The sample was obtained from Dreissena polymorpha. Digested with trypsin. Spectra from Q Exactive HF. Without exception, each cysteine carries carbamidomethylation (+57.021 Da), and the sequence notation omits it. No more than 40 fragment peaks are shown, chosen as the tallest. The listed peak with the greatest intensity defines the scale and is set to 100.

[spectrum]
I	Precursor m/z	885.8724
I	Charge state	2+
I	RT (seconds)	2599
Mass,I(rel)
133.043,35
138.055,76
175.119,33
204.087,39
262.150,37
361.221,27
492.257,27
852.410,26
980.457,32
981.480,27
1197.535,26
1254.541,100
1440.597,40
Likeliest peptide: LGCGEGGCGACTVMVSR (99%)
Modifications: only the fixed ones
Elemental formula: C67H115N23O25S4
Precursor mass error: -0.8 ppm
Matched intensity: 73%
Protein: Xanthine dehydrogenase (DPMN_101836, A0A9D4LLS0)
Position in protein: 48-64
Order taken from the database: L1-C3, G4-E5, G7-C8, G9-A10, C11-V13
Ion assignments:
- 1254.541: y12
- 1440.597: y14
- 262.150: y2
- 133.043: imm(C(cam))
- 175.119: y1
- 980.457: y9
- 361.221: y3
- 492.257: y4
- 1197.535: y11
- 852.410: y7